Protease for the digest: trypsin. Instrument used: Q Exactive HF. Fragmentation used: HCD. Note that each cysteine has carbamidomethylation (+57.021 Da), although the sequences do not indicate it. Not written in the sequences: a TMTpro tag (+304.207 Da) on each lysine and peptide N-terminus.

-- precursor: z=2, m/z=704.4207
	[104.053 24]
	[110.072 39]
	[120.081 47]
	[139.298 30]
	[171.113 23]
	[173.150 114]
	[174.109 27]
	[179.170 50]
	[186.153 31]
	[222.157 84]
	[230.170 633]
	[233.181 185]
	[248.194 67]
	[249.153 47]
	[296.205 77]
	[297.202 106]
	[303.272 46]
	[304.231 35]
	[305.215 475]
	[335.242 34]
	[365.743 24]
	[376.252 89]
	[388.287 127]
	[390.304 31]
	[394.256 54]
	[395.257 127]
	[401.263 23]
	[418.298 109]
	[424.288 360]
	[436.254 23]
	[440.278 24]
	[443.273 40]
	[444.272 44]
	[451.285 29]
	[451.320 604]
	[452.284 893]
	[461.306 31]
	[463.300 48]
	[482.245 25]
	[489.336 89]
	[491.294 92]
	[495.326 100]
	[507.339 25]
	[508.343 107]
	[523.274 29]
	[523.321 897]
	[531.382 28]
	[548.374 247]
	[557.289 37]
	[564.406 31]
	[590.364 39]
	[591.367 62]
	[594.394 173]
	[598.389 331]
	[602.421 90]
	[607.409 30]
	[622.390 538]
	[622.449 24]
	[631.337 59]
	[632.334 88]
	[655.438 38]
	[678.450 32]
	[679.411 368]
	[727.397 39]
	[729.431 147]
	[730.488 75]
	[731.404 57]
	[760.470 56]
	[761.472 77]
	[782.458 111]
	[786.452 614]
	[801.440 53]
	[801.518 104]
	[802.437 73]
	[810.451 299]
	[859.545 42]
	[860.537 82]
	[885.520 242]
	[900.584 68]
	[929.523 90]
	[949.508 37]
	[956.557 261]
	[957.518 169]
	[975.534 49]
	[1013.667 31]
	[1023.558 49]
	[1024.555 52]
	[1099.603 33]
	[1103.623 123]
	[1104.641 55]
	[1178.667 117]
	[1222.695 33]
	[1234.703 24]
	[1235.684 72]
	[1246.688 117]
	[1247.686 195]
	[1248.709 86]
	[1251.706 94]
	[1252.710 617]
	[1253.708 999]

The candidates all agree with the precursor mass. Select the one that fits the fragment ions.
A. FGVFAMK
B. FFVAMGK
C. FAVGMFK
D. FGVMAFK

C, which is FAVGMFK.

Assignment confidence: 99%
Peak labels:
mz,ion
523.32,b2
452.28,b1
786.45,y4
451.32,y1
622.39,b3
305.22,whole tag
679.41,b4
424.29,a1
598.39,y2
810.45,b5
956.56,y6
885.52,y5
594.39,a3
957.52,b6
729.43,y3
782.46,a5
495.33,a2
929.52,a6
120.08,imm. F
104.05,imm. M
171.11,int. AV